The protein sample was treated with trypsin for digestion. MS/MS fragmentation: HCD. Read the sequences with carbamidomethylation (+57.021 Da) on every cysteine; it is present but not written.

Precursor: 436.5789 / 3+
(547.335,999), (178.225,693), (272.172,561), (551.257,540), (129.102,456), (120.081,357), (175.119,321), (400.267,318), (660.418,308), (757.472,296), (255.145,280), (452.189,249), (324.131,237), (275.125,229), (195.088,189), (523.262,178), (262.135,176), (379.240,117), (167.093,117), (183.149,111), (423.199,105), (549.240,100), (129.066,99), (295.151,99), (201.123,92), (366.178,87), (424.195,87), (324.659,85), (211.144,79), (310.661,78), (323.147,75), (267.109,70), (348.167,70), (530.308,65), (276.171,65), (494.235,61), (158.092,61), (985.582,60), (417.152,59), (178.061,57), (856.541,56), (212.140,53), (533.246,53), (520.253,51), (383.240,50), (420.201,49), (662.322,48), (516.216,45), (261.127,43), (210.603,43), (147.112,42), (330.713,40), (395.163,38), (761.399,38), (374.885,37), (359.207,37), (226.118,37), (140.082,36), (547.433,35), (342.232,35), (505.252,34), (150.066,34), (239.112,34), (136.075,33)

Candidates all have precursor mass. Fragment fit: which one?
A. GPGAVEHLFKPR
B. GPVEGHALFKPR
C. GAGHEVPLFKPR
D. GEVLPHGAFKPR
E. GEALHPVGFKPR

C, i.e. GAGHEVPLFKPR.

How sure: near certain, 99%
Peak labels: y1+ 175.119, y2+ 272.172, y3+ 400.267, y4+ 547.335, y5+ 660.418, y5++ 330.713, y6+ 757.472, y6++ 379.240, y7+ 856.541, y8+ 985.582, y9+++ 374.885, b2+ 129.066, b4+ 323.147, b5+ 452.189, b6+ 551.257, b7++ 324.659, b8+ 761.399, y2-NH3+ 255.145, y3-NH3+ 383.240, y4-NH3+ 530.308, b6-H2O+ 533.246, a3+ 158.092, a4+ 295.151, a5+ 424.195, a6+ 523.262, int. GH-CO 167.093, int. PL-CO 183.149, int. GH 195.088, int. PL 211.144, int. HE-CO 239.112, int. HE 267.109, int. FK 276.171, int. GHE 324.131, int. HEV-H2O 348.167, int. HEV 366.178, int. GHEV 423.199, immonium F 120.081